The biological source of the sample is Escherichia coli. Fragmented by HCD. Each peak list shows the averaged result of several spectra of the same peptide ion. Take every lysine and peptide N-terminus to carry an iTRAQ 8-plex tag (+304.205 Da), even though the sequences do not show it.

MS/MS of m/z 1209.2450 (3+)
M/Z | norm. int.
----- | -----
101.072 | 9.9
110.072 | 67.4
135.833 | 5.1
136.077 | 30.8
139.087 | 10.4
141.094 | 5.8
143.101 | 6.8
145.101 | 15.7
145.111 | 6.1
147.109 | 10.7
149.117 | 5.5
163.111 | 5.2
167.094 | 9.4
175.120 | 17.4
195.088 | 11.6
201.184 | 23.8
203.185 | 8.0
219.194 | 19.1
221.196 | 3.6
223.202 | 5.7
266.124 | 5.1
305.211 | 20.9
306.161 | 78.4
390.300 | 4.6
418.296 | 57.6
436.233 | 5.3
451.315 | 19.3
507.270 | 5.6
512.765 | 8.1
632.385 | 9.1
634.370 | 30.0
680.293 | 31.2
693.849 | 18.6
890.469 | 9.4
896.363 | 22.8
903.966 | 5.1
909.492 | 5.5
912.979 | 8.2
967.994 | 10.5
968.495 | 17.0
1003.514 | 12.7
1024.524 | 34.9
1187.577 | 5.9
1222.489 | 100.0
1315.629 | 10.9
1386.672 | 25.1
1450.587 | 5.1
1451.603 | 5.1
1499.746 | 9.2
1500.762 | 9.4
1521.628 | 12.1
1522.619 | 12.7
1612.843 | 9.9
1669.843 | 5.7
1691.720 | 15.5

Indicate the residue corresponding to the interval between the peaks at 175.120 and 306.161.
The spacing of 131.041 matches methionine (M), whose residue mass is 131.040.

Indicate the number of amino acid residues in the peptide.
It has 29 residues.

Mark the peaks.
y1 175.120
y2 306.161
y5 680.293
y7 896.363
y10 1222.489
y12 1450.587
y13 1521.628
y15 1691.720
b1 418.296
b3 634.370
b5 909.492
b6 1024.524
b7 1187.577
b8 1315.629
b9 1386.672
b10 1499.746
b11 1612.843
b12 1669.843
b13++ 903.966
b14++ 967.994
b15++ 1003.514
a1 390.300
internal GH-CO 167.094
internal GH 195.088
internal HQ 266.124
internal IGHQ 436.233
imm(Q) 101.072
imm(H) 110.072
imm(Y) 136.077
intact tag 305.211
b14++ isotope 968.495
y12 isotope 1451.603
b10 isotope 1500.762
y13 isotope 1522.619

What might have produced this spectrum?
ITDFQDYQAIIGHQAVALDPNDTDQMDMR (confidence 99%)

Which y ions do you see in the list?
y1, y2, y5, y7, y10, y12, y13 and y15.

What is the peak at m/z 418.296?
m/z 418.296 is due to b1, that is, the first residue (I), charge 1+.

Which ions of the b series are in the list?
b1, b3, b5, b6, b7, b8, b9, b10, b11, b12, b13, b14 and b15.

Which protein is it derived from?
Lipopolysaccharide export system permease protein LptF (lptF, P0AF98), residues 224 to 252.